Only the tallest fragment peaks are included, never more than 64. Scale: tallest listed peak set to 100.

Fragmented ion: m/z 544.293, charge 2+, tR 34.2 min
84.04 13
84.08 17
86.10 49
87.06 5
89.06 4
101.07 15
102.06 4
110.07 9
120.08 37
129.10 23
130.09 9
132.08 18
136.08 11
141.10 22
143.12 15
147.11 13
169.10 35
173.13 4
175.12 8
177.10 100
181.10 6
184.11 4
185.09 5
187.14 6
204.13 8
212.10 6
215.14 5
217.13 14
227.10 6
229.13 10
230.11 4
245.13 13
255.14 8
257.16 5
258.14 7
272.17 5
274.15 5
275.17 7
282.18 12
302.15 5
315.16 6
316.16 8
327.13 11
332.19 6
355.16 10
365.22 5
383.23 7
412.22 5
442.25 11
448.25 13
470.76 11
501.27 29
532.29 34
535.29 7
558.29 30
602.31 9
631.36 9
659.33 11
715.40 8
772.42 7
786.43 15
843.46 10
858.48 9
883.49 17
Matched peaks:
- 147.11: y1 +K
- 275.17: y2 +Q
- 501.27: y4 +PE
- 602.31: y5 +T
- 715.40: y6 +L
- 786.43: y7 +A
- 883.49: y8 +P
- 442.25: y8 2+
- 302.15: b2 +(cam)-FP
- 129.10: y1-H2O
- 130.09: y1-NH3
- 257.16: y2-H2O
- 258.14: y2-NH3
- 177.10: a1
- 274.15: a2
- 282.18: internal-PAL
- 355.16: internal-PEQ
- 383.23: internal-PALT
- 84.04: imm. E-H2O
- 84.08: imm. K-NH3
- 86.10: imm. L/I
- 101.07: imm. Q
- 102.06: imm. E
- 120.08: imm. F
Putative peptide: (cam)-FPALTPEQK
Probability correct: 70%
Precursor neutral mass: 1086.571 Da

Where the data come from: Recorded for this sample: material: liver. The proteins were cleaved with trypsin. Which fragmentation method? HCD.